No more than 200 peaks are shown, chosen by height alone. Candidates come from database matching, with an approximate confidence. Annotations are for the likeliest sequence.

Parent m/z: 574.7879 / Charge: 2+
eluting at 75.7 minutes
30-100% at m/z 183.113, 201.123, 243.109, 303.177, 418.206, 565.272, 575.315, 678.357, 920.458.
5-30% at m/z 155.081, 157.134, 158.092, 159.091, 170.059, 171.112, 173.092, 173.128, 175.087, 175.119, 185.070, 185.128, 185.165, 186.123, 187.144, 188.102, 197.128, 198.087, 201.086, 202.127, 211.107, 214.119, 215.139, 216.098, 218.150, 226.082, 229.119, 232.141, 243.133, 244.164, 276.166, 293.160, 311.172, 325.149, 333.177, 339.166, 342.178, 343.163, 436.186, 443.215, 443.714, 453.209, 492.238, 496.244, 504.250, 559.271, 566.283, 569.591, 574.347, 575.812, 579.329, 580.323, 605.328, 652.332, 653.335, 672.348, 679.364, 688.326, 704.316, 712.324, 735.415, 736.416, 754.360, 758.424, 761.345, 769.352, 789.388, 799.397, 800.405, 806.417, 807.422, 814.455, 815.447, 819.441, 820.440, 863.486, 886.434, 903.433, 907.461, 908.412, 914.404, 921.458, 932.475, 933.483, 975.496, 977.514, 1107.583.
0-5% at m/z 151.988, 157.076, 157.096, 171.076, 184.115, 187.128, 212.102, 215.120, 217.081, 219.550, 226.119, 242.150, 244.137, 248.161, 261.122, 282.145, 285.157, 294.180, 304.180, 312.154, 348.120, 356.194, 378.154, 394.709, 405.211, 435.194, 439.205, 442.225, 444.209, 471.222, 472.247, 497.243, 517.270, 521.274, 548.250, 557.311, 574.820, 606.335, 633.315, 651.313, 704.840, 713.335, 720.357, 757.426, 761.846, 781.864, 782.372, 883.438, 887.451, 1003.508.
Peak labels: 175.119 y1 +R | 303.177 y3 +GA | 418.206 y4 +D | 565.272 y5 +F | 678.357 y6 +L | 806.417 y7 +Q | 920.458 y8 +N | 229.119 b2 +EV | 343.163 b3 +N | 471.222 b4 +Q | 903.433 b8 | 158.092 y1-NH3 | 548.250 y5-NH3 | 789.388 y7-NH3 | 394.709 y7-H2O^2 | 211.107 b2-H2O | 325.149 b3-H2O | 453.209 b4-H2O | 201.123 a2 | 566.283 precursor-NH3^2 | 186.123 int(VN-CO) | 214.119 int(VN) | 242.150 int(QL) | 243.109 int(NQ) | 342.178 int(VNQ) | 356.194 int(NQL) | 504.250 int(QLFD) | 202.127 a2+i | 304.180 y3+i | 679.364 y6+i | 807.422 y7+i | 921.458 y8+i
Assignment: EVNQLFDGAR
Confidence: near certain
Backbone bonds with an ion: 8 of 9; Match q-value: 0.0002; Source protein: Outer membrane protein c (oprC, O66812)

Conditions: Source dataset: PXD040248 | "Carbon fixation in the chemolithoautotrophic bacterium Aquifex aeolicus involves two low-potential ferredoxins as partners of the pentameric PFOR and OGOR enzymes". In terms of species, the sample is from Aquifex aeolicus. Recorded for this sample: strain: VF5; material: cells; medium: SME mineral medium with thiosulfate under H2/CO2; time: late exponential phase; extract: total protein extract (5% SDS), S-Trap digestion. Cleavage enzyme: trypsin. Spectra were acquired by HCD fragmentation; the instrument was Q Exactive.